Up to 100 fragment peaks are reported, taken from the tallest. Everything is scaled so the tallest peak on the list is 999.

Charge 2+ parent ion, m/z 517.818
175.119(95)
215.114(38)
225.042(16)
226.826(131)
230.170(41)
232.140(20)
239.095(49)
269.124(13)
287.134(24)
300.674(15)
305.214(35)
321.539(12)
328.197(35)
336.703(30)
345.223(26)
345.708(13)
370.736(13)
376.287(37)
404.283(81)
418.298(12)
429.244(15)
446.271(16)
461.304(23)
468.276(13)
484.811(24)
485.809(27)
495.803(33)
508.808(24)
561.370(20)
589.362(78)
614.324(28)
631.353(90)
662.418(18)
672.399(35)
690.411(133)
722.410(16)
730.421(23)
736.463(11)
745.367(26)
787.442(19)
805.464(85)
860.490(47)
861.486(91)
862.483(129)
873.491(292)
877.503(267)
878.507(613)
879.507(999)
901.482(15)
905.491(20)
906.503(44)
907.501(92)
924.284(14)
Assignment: (tmtpro)-VGQTLGR (99%)
Molecular formula: C38[13C]7H80N12[15N]2O13 | Calculated mass: 1033.6205 Da | Intensity explained: 21% | Bond coverage: 6 of 6 | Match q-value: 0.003 | Precursor neutral mass: 1033.621 Da | Residues whose order the peaks leave open: none
Peak identities: 175.119 y1, 215.114 y2-NH3, 232.140 y2, 305.214 tag ion, 328.197 y3-NH3, 345.223 y3, 376.287 a1, 404.283 b1, 429.244 y4-NH3, 446.271 y4, 461.304 b2, 508.808 precursor-H2O++, 561.370 a3, 589.362 b3, 614.324 y6-NH3, 631.353 y6, 662.418 a4, 672.399 b4-H2O, 690.411 b4

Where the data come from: Protease: trypsin. Instrument: Orbitrap Fusion Lumos.